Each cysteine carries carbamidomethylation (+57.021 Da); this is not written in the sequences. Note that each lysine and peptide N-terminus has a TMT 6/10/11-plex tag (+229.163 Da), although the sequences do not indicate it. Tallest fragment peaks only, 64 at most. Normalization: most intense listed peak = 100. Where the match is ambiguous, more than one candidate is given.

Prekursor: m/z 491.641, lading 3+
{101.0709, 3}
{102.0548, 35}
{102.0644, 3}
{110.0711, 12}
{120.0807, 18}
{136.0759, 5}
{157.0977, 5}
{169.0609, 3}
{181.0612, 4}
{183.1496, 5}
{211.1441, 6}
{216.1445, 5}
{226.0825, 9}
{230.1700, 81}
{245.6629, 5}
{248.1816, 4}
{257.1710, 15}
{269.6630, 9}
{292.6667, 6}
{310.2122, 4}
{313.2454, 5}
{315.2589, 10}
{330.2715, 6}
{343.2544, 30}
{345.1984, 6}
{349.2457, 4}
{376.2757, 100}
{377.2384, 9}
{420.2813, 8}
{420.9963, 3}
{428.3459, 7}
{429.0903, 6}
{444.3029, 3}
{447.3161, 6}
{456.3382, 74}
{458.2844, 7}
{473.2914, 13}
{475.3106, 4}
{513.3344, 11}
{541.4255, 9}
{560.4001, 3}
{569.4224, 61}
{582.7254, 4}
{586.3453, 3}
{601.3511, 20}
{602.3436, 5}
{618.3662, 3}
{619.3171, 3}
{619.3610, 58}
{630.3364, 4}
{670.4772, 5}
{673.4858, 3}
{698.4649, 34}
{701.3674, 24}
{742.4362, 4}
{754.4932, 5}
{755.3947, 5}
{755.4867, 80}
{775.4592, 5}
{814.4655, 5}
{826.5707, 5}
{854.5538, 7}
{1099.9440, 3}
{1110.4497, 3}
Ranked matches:
1. LLLEGVENK, probability 99%
PTMs: only the fixed ones
Elemental formula: C61[13C]8H119N13[15N]2O19
Explained intensity: 69%
Bonds covered: 8 of 8
Organism: Rattus norvegicus
Precursor neutral mass: 1471.901 Da
Matched peaks: 376.2757 y1+ +K | 245.6629 y2++ +N | 619.3610 y3+ +E | 343.2544 b1+ +L | 456.3382 b2+ +L | 569.4224 b3+ +L | 698.4649 b4+ +E | 755.4867 b5+ +G | 854.5538 b6+ +V | 473.2914 y2-NH3+ | 601.3511 y3-H2O+ | 315.2589 a1+ | 428.3459 a2+ | 541.4255 a3+ | 157.0977 internal-GV | 102.0548 immonium E | 230.1700 intact tag

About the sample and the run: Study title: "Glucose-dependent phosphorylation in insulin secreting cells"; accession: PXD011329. The biological material was derived from Rattus norvegicus. Recorded for this sample: strain: INS-1E; material: cell lysate; medium: Krebs-Ringer bicarbonate HEPES buffer; multiplexed conditions: high glucose 16.7 mM and low glucose 2.5 mM at 5, 30 and 60 min. Proteolysis was carried out with trypsin. Data were collected on LTQ Orbitrap Elite.